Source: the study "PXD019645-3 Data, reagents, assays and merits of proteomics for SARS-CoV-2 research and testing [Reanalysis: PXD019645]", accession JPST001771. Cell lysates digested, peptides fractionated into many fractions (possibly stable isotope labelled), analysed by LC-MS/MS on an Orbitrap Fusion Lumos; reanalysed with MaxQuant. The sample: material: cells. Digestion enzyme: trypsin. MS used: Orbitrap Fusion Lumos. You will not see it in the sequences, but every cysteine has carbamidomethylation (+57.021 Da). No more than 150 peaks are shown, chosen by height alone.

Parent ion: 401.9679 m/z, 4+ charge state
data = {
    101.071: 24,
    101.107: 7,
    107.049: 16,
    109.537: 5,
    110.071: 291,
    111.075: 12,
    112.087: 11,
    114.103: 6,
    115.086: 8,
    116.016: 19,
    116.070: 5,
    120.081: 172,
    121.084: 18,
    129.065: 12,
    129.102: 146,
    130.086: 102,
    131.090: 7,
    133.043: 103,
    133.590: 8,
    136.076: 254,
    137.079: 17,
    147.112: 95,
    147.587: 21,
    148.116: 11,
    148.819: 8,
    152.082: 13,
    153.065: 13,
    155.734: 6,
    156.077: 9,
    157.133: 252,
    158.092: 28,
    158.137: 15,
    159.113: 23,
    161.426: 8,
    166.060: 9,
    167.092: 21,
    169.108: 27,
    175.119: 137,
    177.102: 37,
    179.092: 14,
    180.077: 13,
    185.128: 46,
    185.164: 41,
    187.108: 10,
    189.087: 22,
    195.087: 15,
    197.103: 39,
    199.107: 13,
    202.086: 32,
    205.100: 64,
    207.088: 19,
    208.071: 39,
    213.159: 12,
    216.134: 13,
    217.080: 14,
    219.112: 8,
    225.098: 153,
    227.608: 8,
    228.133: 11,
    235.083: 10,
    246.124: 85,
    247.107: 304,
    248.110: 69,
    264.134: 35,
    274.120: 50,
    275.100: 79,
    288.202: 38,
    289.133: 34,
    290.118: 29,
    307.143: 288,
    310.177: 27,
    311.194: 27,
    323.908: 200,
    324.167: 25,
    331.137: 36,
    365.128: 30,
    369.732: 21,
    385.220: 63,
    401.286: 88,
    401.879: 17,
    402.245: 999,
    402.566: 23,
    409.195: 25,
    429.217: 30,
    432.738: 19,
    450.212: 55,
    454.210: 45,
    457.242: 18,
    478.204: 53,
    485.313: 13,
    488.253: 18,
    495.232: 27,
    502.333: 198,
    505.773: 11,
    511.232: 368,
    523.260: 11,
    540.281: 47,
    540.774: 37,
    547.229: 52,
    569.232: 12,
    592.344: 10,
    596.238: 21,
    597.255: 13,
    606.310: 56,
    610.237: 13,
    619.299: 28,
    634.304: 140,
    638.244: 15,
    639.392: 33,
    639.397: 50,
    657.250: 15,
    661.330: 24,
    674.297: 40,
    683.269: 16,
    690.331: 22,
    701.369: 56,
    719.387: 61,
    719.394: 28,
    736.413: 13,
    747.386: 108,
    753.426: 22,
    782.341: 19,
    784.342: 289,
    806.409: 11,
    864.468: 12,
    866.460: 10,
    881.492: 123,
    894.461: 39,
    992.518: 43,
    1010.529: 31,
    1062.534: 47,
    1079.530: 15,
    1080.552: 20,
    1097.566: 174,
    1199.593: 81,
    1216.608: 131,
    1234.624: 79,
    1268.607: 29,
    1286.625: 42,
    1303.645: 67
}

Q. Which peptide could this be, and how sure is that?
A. ALVSHSEGANHTLLR (confidence 99%)

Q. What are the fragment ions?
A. 175.119 [y1] | 288.202 [y2] | 502.333 [y4] | 639.392 [y5] | 881.492 [y8] | 1010.529 [y9] | 505.773 [y9^2] | 1097.566 [y10] | 1234.624 [y11] | 661.330 [y12^2] | 185.128 [b2] | 158.092 [y1-NH3] | 311.194 [y5-H2O^2] | 736.413 [y6-NH3] | 864.468 [y8-NH3] | 432.738 [y8-NH3^2] | 992.518 [y9-H2O] | 540.281 [y10-H2O^2] | 540.774 [y10-NH3^2] | 1216.608 [y11-H2O] | 1303.645 [y12-H2O] | 157.133 [a2] | 324.167 [internal-VSH] | 110.071 [imm(H)] | 112.087 [imm(R-NH3)] | 111.075 [imm(H) iso1] | 158.137 [a2 iso1]

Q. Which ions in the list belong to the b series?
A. b2.